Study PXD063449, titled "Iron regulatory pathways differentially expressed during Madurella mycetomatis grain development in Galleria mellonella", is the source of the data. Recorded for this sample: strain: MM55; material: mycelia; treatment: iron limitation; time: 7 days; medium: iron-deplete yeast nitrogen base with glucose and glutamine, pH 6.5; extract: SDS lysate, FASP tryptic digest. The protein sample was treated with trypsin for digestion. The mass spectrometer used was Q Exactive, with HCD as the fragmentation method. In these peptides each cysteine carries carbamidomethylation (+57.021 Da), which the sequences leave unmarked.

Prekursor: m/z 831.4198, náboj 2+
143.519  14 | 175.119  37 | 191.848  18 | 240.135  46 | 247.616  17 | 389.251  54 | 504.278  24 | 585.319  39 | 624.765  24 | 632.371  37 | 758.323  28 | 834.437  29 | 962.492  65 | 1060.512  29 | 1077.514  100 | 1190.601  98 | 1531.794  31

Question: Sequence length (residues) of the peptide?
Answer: Its length is 14 residues.

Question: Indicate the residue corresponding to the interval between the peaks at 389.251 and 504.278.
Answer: Subtraction gives 115.027, which matches the residue mass of aspartate (D) (115.027).

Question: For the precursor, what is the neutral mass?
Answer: By the relation M = (m/z − 1.00728) × 2, M is 1660.825 Da.

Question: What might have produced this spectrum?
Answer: VDEKLDQSDKDTLR (prob. 99%)

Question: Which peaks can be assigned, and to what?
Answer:
175.12: y(1)
389.25: y(3)
504.28: y(4)
585.32: b(5)
632.37: y(5)
834.44: y(7)
962.49: y(8)
1077.51: y(9)
1190.60: y(10)